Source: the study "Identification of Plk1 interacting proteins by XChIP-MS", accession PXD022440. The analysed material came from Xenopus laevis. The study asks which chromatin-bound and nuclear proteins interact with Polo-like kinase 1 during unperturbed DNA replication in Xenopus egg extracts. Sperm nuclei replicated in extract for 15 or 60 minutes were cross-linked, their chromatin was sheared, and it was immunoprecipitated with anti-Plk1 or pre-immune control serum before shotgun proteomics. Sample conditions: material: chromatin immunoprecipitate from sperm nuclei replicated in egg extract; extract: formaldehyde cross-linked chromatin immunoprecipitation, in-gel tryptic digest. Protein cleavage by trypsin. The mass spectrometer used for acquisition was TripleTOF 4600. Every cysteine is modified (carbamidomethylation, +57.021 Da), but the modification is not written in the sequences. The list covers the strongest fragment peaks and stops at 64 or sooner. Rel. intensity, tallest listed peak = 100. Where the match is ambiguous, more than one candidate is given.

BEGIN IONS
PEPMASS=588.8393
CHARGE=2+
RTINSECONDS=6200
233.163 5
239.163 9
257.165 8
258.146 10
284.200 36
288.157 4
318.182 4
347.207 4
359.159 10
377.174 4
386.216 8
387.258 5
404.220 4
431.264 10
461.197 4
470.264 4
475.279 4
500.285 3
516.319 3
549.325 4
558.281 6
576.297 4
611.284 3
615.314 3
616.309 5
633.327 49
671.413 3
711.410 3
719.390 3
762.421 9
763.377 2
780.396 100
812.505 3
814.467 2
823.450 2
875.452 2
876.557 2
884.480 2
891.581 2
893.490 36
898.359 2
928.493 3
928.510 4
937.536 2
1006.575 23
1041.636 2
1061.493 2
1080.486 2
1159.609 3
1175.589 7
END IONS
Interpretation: GILLFGTAEQK
Match confidence: 0.99
Competing matches: n/a
Modifications: none
Calculated monoisotopic mass: 1175.6550 Da
Mass error: +7.7 ppm
Intensity explained: 71%
Cleavages seen: 6 of 10
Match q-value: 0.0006
Protein's organism: Xenopus laevis
Precursor neutral mass: 1175.664 Da
Peak assignments:
- 404.220: y3
- 576.297: y5
- 633.327: y6
- 780.396: y7
- 893.490: y8
- 1006.575: y9
- 284.200: b3
- 257.165: y2-H2O
- 258.146: y2-NH3
- 558.281: y5-H2O
- 615.314: y6-H2O
- 616.309: y6-NH3
- 763.377: y7-NH3
- 875.452: y8-H2O
- 884.480: b9-H2O
- 318.182: internal LFG
- 359.159: internal GTAE